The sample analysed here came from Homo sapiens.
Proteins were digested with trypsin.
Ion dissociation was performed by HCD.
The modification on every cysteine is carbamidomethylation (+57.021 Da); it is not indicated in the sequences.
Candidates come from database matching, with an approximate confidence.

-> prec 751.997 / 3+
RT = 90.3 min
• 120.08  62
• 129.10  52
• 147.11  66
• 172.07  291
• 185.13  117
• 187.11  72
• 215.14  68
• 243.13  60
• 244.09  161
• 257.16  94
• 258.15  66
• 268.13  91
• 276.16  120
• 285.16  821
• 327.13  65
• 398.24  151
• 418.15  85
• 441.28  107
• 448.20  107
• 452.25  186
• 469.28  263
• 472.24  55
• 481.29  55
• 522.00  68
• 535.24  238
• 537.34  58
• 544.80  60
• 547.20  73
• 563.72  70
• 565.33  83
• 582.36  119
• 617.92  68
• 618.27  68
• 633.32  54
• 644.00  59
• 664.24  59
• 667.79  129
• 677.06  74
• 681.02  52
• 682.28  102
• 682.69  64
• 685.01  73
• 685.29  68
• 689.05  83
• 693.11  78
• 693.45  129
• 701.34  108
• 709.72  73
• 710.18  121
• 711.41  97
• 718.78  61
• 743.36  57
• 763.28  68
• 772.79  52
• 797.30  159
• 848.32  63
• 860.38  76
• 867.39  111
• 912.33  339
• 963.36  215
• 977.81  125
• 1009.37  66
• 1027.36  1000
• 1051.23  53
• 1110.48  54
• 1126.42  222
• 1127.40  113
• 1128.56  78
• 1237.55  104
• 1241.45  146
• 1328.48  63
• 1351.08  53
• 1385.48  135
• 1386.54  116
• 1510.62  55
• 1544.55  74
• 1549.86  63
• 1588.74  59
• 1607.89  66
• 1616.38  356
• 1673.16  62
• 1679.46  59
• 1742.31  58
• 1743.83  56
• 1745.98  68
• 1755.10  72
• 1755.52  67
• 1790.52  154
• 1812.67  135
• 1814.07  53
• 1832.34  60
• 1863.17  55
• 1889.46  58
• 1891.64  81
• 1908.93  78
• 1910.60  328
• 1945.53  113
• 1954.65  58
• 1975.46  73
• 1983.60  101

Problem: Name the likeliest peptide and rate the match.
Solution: NGILAIEGTGSDVDDDM(+15.99)SGDEK (0.99)

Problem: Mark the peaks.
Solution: y1-H2O at 129.10; y1 at 147.11; b2 at 172.07; int. LA at 185.13; int. IE-CO at 215.14; int. IE at 243.13; a3 at 257.16; y2-H2O at 258.15; b3-NH3 at 268.13; y2 at 276.16; b3 at 285.16; b4 at 398.24; a5 at 441.28; y4 at 448.20; b5-NH3 at 452.25; b5 at 469.28; y5 at 535.24; y10^2+ at 563.72; b6-NH3 at 565.33; b6 at 582.36; y15-H2O^2+ at 763.28; y7 at 797.30; y8-CH4SO at 848.32; y8 at 912.33; y9-CH4SO at 963.36; y9 at 1027.36; y10 at 1126.42; b12 at 1128.56; y11 at 1241.45; y12 at 1328.48